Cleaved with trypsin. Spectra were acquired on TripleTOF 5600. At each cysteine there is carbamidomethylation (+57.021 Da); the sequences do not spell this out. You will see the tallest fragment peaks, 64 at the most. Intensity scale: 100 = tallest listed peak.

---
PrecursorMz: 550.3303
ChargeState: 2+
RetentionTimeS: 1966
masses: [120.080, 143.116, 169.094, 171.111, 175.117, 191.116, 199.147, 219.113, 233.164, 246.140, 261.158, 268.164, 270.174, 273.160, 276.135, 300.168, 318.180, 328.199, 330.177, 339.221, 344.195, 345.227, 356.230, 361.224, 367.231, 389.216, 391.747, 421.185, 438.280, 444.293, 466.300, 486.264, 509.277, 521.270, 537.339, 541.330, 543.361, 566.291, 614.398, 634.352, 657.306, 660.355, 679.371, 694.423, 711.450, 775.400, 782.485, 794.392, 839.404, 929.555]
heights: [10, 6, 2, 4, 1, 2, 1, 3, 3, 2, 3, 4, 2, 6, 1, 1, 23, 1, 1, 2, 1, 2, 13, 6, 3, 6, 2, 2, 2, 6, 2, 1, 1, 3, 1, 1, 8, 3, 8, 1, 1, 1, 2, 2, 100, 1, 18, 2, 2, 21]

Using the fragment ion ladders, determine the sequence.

Precursor m/z 550.3303 at 2+ works out to 1098.646 Da neutral mass.

Series: y; read from: C-terminus; start: water plus a proton (19.018):
y1 175.117: +156.099 = R
y3 345.227: +170.110 = a gap, perhaps A + V, or G + L/I
y4 444.293: +99.066 = V
y5 543.361: +99.068 = V
y6 614.398: +71.037 = A
y7 711.450: +97.052 = P
y8 782.485: +71.035 = A
y9 929.555: +147.070 = F
MH+ minus the last y ion: 170.10 = a gap, perhaps A + V, or G + L/I

b series from the N-terminal end, starting value H+ (1.007):
b2 171.111: +170.104 = a gap, perhaps A + V, or G + L/I
b3 318.180: +147.069 = F
b4 389.216: +71.036 = A
b5 486.264: +97.048 = P

The steps fix <170.104>FAPAVV<170.110>R, where a mass stands for residues that they leave open.

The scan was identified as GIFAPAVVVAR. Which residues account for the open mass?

170.104 = GI (calculated 170.106)
170.110 = VA (calculated 170.106)
Its calculated mass is 1098.655 Da, and the precursor gives 1098.646.

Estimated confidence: 0.99
Fragment annotation: imm(F) (120.080), a2 (143.116), b2 (171.111), y1 (175.117), FA-CO internal (191.116), FA internal (219.113), IF-CO internal (233.164), IF internal (261.158), PAV internal (268.164), b3-H2O (300.168), b3 (318.180), y3-NH3 (328.199), y3 (345.227), y7²⁺ (356.230), a4 (361.224), PAVV internal (367.231), b4 (389.216), y8²⁺ (391.747), y4 (444.293), PAVVV internal (466.300), b5 (486.264), PAVVVA internal (537.339), precursor-H2O²⁺ (541.330), y5 (543.361), y6 (614.398), y7-NH3 (694.423), y7 (711.450), y8 (782.485), y9 (929.555)